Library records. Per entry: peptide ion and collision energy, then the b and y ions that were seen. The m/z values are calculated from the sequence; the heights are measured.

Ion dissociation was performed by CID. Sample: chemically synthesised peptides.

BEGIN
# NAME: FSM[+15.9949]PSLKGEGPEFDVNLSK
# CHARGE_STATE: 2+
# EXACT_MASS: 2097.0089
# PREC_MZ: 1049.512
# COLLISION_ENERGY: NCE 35
#m/z Relative annotation
347.2289 8 y3
382.1431 8 b3
461.2718 17 y4
497.2391 4 b9^2
560.3402 29 y5
638.7975 4 b12^2
675.3672 12 y6
679.3120 12 b6
712.3317 8 b13^2
766.9014 17 y14^2
807.4069 17 b7
810.4174 8 y15^2
822.4356 25 y7
858.9438 50 y16^2
864.4284 4 b8
876.4009 8 b16^2
932.9429 33 b17^2
951.4782 8 y8
976.4589 38 b18^2
993.4710 33 b9
1105.5524 58 y10
1147.5452 4 b11
1234.5950 17 y11
1291.6165 100 y12
1419.7114 29 y13
1423.6562 8 b13
1532.7955 4 y14
1538.6832 21 b14
1637.7516 12 b15
1716.8802 17 y16
END

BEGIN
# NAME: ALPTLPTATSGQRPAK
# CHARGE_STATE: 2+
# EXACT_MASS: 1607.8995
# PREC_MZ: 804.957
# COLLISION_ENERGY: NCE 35
#m/z Relative annotation
315.2027 1 y3
383.2289 3 b4
471.3038 2 y4
496.3130 4 b5
557.3042 10 y11^2
613.8462 6 y12^2
656.3839 2 y6
696.3857 1 b14^2
712.8964 100 y14^2
743.4158 3 y7
765.4505 1 b8
769.4385 3 y15^2
844.4636 4 y8
915.5007 2 y9
1016.5483 2 y10
1113.6011 58 y11
1226.6852 2 y12
1294.7114 2 b13
1327.7328 1 y13
1424.7856 2 y14
END

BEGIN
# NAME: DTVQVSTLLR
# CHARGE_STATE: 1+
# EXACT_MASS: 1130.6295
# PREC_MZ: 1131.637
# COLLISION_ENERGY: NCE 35
#m/z Relative annotation
401.2871 1 y3
444.2089 2 b4
502.3347 2 y4
543.2773 3 b5
589.3668 2 y5
688.4352 2 y6
816.4938 2 y7
915.5622 3 y8
1016.6099 100 y9
END

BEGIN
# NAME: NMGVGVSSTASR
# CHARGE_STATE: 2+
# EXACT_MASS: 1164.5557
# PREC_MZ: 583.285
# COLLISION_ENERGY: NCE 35
#m/z Relative annotation
246.0907 18 b2
262.1510 3 y2
303.1122 26 b3
304.6536 2 y6^2
333.1881 3 y3
402.1806 30 b4
434.2358 5 y4
459.2020 4 b5
460.7434 3 y10^2
521.2678 12 y5
526.2637 7 y11^2
558.2704 17 b6
608.2998 43 y6
645.3025 5 b7
707.3682 10 y7
732.3345 1 b8
764.3897 100 y8
833.3822 1 b9
863.4581 10 y9
904.4193 2 b10
920.4796 38 y10
END

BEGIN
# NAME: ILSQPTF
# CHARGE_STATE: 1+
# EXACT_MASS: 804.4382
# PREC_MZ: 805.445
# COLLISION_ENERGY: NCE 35
#m/z Relative annotation
227.1754 7 b2
267.1339 8 y2
314.2074 14 b3
364.1867 100 y3
442.2660 66 b4
492.2453 14 y4
539.3188 6 b5
579.2773 24 y5
640.3665 66 b6
692.3614 9 y6
END

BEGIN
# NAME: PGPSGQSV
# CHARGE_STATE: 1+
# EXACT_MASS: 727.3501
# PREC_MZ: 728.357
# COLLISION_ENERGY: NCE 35
#m/z Relative annotation
252.1343 2 b3
339.1663 7 b4
396.1878 12 b5
477.2303 2 y5
524.2463 70 b6
574.2831 100 y6
611.2784 32 b7
631.3046 34 y7
END

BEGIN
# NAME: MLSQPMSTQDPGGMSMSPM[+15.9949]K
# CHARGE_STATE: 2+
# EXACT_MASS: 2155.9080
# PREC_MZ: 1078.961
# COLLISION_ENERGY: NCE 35
#m/z Relative annotation
391.2010 3 y3
460.2224 4 b4
478.2330 4 y4
557.2752 1 b5
577.2380 3 y11^2
609.2735 5 y5
641.2672 1 y12^2
688.3157 5 b6
696.3055 10 y6
735.3071 2 y14^2
775.3477 5 b7
800.8273 1 y15^2
827.3460 4 y7
849.3537 51 y16^2
876.3954 6 b8
884.3674 4 y8
913.3830 10 y17^2
941.3889 5 y9
956.8990 9 y18^2
1004.4540 9 b9
1013.4410 3 y19^2
1038.4417 100 y10
1119.4810 30 b10
1153.4686 21 y11
1281.5272 6 y12
1382.5748 15 y13
1461.6171 5 b14
1469.6069 15 y14
1548.6492 3 b15
1600.6473 2 y15
1679.6896 9 b16
1697.7002 40 y16
1766.7217 4 b17
END

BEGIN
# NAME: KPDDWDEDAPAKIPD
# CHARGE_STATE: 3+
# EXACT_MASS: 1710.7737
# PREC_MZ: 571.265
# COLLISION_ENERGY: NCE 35
#m/z Relative annotation
231.0975 19 y2
320.6869 55 y6^2
344.1816 2 y3
356.2054 5 y7^2
413.7189 1 y8^2
443.6825 2 b7^2
456.2089 2 b4
472.2766 3 y4
478.2402 2 y9^2
501.1960 7 b8^2
535.7537 2 y10^2
536.7145 32 b9^2
543.3137 14 y5
628.7933 2 y11^2
640.3665 50 y6
642.2882 3 b5
684.8069 10 b12^2
711.4036 2 y7
741.3490 100 b13^2
757.3151 2 b6
789.8754 2 b14^2
826.4305 1 y8
886.3577 2 b7
1001.3847 3 b8
1072.4218 15 b9
END

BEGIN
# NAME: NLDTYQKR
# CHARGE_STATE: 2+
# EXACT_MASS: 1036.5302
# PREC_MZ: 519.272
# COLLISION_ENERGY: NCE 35
#m/z Relative annotation
175.1190 6 y1
228.1343 23 b2
297.6715 1 y4^2
303.2139 6 y2
343.1612 10 b3
348.1954 8 y5^2
405.7089 40 y6^2
431.2725 8 y3
432.2165 4 b7^2
444.2089 6 b4
462.2509 20 y7^2
594.3358 19 y4
607.2722 3 b5
695.3835 51 y5
735.3308 3 b6
810.4105 100 y6
863.4258 2 b7
END

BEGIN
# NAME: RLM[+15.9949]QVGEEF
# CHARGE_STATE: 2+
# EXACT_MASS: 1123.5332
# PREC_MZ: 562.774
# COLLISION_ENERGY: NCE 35
#m/z Relative annotation
166.0863 14 y1
270.1924 4 b2
295.1288 16 y2
351.1918 3 b6^2
415.7131 14 b7^2
417.2278 16 b3
424.1714 6 y3
480.2344 100 b8^2
481.1929 21 y4
545.2864 84 b4
580.2613 11 y5
644.3549 52 b5
701.3763 10 b6
708.3199 8 y6
830.4189 48 b7
855.3553 2 y7
959.4615 60 b8
END

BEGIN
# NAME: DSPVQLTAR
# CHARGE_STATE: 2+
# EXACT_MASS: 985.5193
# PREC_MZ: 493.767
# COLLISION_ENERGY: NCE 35
#m/z Relative annotation
175.1190 1 y1
203.0663 2 b2
246.1561 5 y2
347.2037 7 y3
392.7374 100 y7^2
399.1874 3 b4
436.2534 2 y8^2
460.2878 8 y4
527.2460 2 b5
588.3464 12 y5
640.3301 3 b6
687.4148 2 y6
741.3777 3 b7
784.4676 7 y7
END